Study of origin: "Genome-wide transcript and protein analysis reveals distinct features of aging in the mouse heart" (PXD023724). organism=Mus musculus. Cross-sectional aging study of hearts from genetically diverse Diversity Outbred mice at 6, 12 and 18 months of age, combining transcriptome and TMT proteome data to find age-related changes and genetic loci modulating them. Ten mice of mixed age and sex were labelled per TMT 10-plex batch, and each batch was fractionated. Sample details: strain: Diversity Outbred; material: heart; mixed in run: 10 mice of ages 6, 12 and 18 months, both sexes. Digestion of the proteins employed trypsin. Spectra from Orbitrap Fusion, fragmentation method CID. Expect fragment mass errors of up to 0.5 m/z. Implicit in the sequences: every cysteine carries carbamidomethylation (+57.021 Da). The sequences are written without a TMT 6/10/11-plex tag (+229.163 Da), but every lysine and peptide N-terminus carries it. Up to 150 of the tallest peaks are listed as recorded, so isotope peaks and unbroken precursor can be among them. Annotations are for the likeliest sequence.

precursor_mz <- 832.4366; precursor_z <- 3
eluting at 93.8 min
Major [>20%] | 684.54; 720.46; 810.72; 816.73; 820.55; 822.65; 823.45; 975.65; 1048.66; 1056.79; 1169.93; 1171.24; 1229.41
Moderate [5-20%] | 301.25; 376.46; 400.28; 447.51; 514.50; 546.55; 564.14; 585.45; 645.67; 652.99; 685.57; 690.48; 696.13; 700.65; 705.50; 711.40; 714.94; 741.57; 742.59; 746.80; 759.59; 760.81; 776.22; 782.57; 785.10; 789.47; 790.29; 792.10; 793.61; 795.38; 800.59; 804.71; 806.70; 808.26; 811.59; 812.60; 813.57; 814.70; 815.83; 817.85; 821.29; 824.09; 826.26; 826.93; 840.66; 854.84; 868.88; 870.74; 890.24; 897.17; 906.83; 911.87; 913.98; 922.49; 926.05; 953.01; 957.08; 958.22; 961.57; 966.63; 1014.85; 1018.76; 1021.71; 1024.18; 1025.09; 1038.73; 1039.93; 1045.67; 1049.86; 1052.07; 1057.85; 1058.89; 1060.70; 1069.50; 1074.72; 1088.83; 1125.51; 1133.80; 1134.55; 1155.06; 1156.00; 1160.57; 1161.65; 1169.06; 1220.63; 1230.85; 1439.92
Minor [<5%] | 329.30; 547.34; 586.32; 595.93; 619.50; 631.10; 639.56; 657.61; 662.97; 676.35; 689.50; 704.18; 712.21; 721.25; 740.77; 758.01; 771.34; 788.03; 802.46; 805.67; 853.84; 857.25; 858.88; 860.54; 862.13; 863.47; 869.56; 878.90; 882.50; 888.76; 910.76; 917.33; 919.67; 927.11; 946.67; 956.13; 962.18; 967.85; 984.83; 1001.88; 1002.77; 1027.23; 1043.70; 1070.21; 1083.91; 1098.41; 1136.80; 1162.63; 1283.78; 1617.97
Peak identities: y1 (376.46); y2 (447.51); y3 (546.55); y4 (645.67); y5 (759.59); y11 (1439.92); y11++ (720.46); y15++ (906.83); y16++ (956.13); y18++ (1048.66); b1 (301.25); b2 (400.28); b3 (514.50); b4 (585.45); b5 (684.54); b6 (741.57); b7 (840.66); b9 (1056.79); b16++ (926.05); b17++ (975.65); b18++ (1025.09); b19++ (1060.70); b7-H2O (822.65); b9-H2O (1038.73); parent-H2O+++ (826.93); b4 isotope (586.32); b9 isotope (1057.85)
First choice: AVNAVGVSEPSEISENVVAK with a calcium ion in place of two protons (+37.947 Da) (unlocalised) (0.90)
Protein match: Titin (Ttn, A2ASS6) | Position in protein: 16151-16170